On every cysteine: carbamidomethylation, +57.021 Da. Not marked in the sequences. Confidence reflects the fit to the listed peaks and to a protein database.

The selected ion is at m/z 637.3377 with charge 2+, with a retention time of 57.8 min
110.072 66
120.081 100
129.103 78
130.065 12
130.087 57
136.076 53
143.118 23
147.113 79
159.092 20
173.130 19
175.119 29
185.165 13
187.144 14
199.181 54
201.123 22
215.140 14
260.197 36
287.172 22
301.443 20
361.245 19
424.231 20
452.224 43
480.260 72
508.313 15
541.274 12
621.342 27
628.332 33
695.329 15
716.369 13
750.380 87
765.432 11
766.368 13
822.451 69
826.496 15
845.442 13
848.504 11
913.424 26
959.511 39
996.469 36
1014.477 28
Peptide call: GSGLHGWAFTLK (99%)
Modified residues: none; Elemental formula: C60H88N16O15; Precursor mass error: -0.5 ppm; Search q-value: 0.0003; Observed mass: 1272.661 Da; Order taken from the database: G1-L4
Peaks accounted for:
mz,ion
120.081,imm(F)
147.113,y(1)
129.103,y(1)-H2O
480.260,y(8)²⁺
822.451,y(7)
110.072,imm(H)
130.087,y(1)-NH3
452.224,b(5)
959.511,y(8)
260.197,y(2)
996.469,b(10)-H2O
628.332,precursor-H2O²⁺
1014.477,b(10)
159.092,imm(W)
424.231,a(5)
361.245,y(3)
508.313,y(4)
695.329,b(7)
187.144,int. TL-CO
215.140,int. TL
766.368,b(8)
765.432,y(6)

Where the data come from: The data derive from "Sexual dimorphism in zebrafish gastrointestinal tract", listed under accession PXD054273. Organism of origin: Danio rerio. Conditions of this sample: material: gastrointestinal tract. The digestion used trypsin. The peptide ions were fragmented by HCD; the mass spectrometer was Q Exactive HF.